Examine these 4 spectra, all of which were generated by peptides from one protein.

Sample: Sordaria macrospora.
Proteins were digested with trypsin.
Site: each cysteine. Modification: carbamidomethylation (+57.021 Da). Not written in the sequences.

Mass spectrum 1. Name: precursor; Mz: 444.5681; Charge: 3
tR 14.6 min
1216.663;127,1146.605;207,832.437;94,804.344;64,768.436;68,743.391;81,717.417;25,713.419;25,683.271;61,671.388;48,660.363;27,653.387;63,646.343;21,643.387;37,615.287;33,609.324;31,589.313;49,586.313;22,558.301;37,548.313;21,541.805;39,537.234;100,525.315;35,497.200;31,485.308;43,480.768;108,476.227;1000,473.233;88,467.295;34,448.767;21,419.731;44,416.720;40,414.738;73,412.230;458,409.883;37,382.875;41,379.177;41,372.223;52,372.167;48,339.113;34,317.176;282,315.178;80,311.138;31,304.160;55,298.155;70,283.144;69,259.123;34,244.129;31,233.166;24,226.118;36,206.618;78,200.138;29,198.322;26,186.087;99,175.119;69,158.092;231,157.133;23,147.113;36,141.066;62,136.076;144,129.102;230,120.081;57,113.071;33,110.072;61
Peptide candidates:
1) NAWKDKIPM(+15.99)GR (99%)
Fragment assignments:
a2: 158.092
y1: 175.119
b2: 186.087
internal-KD: 244.129
y3-CH4SO: 315.178
b3: 372.167
internal-KDK: 372.223
y3: 379.177
y9+++: 382.875
y4-CH4SO: 412.230
y7++: 416.720
b7-H2O++: 419.731
y8-CH4SO++: 448.767
y4: 476.227
y8++: 480.768
internal-KDKI: 485.308
y5-CH4SO: 525.315
internal-WKDK: 558.301
y5: 589.313
y10++: 609.324
b5: 615.287
y6: 717.417
b6: 743.391
y7-CH4SO: 768.436
y7: 832.437
y9: 1146.605

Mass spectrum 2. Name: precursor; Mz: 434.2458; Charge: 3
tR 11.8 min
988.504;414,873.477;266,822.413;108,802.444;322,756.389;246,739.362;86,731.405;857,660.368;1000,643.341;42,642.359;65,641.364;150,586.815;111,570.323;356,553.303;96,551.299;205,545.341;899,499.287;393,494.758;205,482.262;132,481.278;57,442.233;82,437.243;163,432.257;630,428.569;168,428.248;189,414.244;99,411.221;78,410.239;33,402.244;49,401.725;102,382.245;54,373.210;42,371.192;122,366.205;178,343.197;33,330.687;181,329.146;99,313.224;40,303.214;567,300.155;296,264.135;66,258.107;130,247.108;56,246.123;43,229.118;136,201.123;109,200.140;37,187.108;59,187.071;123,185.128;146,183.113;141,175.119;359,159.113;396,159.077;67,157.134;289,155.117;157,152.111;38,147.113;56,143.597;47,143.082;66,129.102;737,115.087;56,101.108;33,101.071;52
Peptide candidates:
1) KALDAAADIEKR (99%)
Fragment assignments:
a1: 101.108
internal-AA-CO: 115.087
internal-AA: 143.082
y2-NH3++: 143.597
y2++: 152.111
internal-AL-CO: 157.134
internal-DA-CO: 159.077
y1: 175.119
b2-NH3: 183.113
internal-AL: 185.128
internal-DA: 187.071
b2: 200.140
internal-LD-CO: 201.123
internal-LD: 229.118
internal-DAA: 258.107
internal-ALD: 300.155
y2: 303.214
b3: 313.224
internal-DAAA: 329.146
y5++: 330.687
y6++: 366.205
internal-ALDA: 371.192
y7++: 401.725
b4-H2O: 410.239
b4-NH3: 411.221
y3-H2O: 414.244
b4: 428.248
precursor-NH3+++: 428.569
y3: 432.257
y8++: 437.243
b5-H2O: 481.278
b5-NH3: 482.262
y9++: 494.758
b5: 499.287
y4: 545.341
y10++: 551.299
b6-NH3: 553.303
b6: 570.323
y11++: 586.815
b7: 641.364
y5-H2O: 642.359
y5-NH3: 643.341
y5: 660.368
y6: 731.405
b8-NH3: 739.362
b8: 756.389
y7: 802.444
y8: 873.477
y9: 988.504

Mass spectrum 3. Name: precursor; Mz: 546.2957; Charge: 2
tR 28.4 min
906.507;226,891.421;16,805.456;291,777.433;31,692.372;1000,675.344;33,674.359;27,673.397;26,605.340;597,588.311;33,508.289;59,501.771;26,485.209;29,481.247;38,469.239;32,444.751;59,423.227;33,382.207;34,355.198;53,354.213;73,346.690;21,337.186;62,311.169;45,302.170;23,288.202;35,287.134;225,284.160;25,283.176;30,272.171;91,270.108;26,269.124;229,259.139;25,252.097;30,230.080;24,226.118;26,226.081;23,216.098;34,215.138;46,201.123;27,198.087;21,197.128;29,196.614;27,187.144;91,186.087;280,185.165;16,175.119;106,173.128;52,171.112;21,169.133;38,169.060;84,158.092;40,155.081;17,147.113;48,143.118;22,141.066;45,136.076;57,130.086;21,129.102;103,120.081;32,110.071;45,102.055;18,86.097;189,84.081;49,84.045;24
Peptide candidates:
1) ANTISPGYIR (99%)
Fragment assignments:
imm(L/I): 86.097
imm(Y): 136.076
internal-PG: 155.081
a2: 158.092
b2-NH3: 169.060
internal-IS-CO: 173.128
y1: 175.119
b2: 186.087
internal-TI-CO: 187.144
internal-TI-H2O: 197.128
internal-NT-H2O: 198.087
internal-IS: 201.123
internal-TI: 215.138
internal-NT: 216.098
a3: 259.139
b3-H2O: 269.124
b3-NH3: 270.108
internal-TIS-H2O: 284.160
b3: 287.134
y2: 288.202
internal-TIS: 302.170
y6++: 346.690
internal-ISPG: 355.198
b4-H2O: 382.207
y8-H2O++: 444.751
b5-H2O: 469.239
y9-H2O++: 501.771
y4: 508.289
y5-NH3: 588.311
y5: 605.340
y6-H2O: 674.359
y6-NH3: 675.344
y6: 692.372
y7: 805.456
y8: 906.507

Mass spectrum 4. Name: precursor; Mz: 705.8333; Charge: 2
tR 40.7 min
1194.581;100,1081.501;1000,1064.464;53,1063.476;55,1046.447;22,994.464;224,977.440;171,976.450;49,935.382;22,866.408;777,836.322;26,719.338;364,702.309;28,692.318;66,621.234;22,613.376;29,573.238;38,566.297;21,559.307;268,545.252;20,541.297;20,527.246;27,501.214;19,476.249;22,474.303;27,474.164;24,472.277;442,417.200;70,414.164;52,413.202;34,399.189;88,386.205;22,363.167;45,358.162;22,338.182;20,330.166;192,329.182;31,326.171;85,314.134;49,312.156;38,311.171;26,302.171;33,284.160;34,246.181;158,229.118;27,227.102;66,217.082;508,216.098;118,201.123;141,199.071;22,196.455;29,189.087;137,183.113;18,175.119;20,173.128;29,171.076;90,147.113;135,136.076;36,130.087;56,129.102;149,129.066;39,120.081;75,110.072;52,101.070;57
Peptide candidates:
1) TDISQFCSPEVK (99%)
Fragment assignments:
imm(Q): 101.070
imm(F): 120.081
y1-H2O: 129.102
y1-NH3: 130.087
y1: 147.113
internal-IS-CO: 173.128
internal-IS-H2O: 183.113
a2: 189.087
b2-H2O: 199.071
internal-IS: 201.123
internal-SQ: 216.098
b2: 217.082
internal-PE: 227.102
internal-DI: 229.118
y2: 246.181
a3: 302.171
internal-ISQ-H2O: 311.171
b3-H2O: 312.156
internal-SPE: 314.134
internal-PEV: 326.171
internal-ISQ: 329.182
b3: 330.166
internal-SQF: 363.167
b4-H2O: 399.189
internal-SPEV: 413.202
b4: 417.200
y4: 472.277
internal-CSPE: 474.164
internal-ISQF: 476.249
b5-H2O: 527.246
y5-H2O: 541.297
b5: 545.252
y5: 559.307
b6: 692.318
y6-NH3: 702.309
y6: 719.338
y7: 866.408
y8-H2O: 976.450
y8-NH3: 977.440
y8: 994.464
y9-NH3: 1064.464
y9: 1081.501
y10: 1194.581

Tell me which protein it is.
L-xylulose reductase (SMACR_02649, A0A8S9A606).

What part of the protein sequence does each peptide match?
KALDAAADIEKR (67-78), ANTISPGYIR (224-233), TDISQFCSPEVK (234-245), NAWKDKIPMGR (246-256).

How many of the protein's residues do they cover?
That is 45 of 292 residues, so 15%.